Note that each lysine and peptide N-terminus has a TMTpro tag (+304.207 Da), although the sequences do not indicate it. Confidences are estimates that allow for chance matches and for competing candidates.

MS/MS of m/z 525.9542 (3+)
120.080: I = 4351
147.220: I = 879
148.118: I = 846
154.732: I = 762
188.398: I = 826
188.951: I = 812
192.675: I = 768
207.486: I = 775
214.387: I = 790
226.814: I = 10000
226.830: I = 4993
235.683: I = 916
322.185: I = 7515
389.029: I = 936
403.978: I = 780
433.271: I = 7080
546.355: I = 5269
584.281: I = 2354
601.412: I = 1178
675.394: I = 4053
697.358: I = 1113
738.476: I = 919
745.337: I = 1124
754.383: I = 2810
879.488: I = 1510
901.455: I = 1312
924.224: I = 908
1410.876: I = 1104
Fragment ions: 120.080 (immonium F) | 322.185 (y2) | 433.271 (b1) | 546.355 (b2) | 584.281 (y4) | 675.394 (b3) | 697.358 (y5) | 754.383 (y6) | 879.488 (b5) | 901.455 (y7)
Candidate: QLEFGLFDFR
P(correct): 0.99
Next best: -
Molecular formula: C69[13C]7H111N15[15N]2O19
Monoisotopic mass: 1574.8418 Da
Precursor error: -0.6 ppm
Matched intensity: 56%
Bond coverage: 7 of 9
Order taken from the database: F7-D8, F9-R10

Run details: Protease: trypsin. Instrument used: Orbitrap Fusion Lumos.